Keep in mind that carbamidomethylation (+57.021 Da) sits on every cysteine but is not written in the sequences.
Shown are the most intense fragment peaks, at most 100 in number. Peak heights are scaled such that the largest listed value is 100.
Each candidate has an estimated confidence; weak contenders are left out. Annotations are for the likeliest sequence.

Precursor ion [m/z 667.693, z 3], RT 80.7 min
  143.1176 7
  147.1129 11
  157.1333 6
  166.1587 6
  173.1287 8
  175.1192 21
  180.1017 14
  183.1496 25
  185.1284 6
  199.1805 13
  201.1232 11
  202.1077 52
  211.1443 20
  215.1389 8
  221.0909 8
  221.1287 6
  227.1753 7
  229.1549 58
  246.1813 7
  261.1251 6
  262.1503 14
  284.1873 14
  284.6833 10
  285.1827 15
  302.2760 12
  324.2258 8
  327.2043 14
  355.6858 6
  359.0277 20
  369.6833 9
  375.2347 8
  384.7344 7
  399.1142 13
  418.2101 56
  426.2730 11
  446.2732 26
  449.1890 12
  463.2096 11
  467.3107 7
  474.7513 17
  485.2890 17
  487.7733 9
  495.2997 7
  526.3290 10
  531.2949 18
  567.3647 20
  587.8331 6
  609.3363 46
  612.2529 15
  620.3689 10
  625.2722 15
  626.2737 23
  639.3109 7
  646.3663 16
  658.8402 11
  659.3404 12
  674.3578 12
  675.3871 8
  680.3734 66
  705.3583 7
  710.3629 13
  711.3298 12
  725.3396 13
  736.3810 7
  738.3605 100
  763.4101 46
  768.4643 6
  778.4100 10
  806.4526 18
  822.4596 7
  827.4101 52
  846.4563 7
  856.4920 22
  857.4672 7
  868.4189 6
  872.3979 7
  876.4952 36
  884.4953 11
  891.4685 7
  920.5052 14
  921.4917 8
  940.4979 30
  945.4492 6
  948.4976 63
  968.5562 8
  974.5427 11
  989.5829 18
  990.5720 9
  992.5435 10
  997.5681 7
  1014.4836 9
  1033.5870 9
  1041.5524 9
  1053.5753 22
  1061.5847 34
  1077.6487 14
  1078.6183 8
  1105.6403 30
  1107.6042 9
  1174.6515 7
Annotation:
  175.1192 y1 +R
  262.1503 y2 +S
  375.2347 y3 +L
  446.2732 y4 +A
  609.3363 y5 +Y
  680.3734 y6 +A
  827.4101 y7 +M[Oxidation]
  940.4979 y8 +L
  1053.5753 y9 +L
  625.2722 b5
  738.3605 b6 +L
  369.6833 b6^2
  418.2101 b7^2 +P
  948.4976 b8 +I
  474.7513 b8^2
  1061.5847 b9 +L
  531.2949 b9^2
  587.8331 b10^2 +L
  778.4100 b13^2 +M[Oxidation]AY
  763.4101 y7-CH4SO
  876.4952 y8-CH4SO
  989.5829 y9-CH4SO
  674.3578 b6-CH4SO
  884.4953 b8-CH4SO
  710.3629 a6
  920.5052 a8
  1033.5870 a9
  324.2258 int. LPI
Best match: M[Oxidation]RYTGLPILLM[Oxidation]AYALSR (99%)
Molecular formula: C90H149N23O24S2; Calculated mass: 2000.0587 Da; Share of listed intensity explained: 47%; Bonds covered: 12 of 16; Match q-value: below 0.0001; Protein: Uncharacterized protein (Esi_0367_0016, D7FZG2); Species: Ectocarpus siliculosus; Precursor neutral mass: 2000.057 Da

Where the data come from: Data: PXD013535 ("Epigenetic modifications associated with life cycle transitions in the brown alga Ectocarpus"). Sample: Ectocarpus siliculosus. Conditions of this sample: strain: Ec32; material: histones from isolated nuclei; extract: acid-extracted histones, SDS-PAGE gel band, protease digest. The protease here was trypsin. Instrument: Q Exactive HF-X (fragmentation by HCD).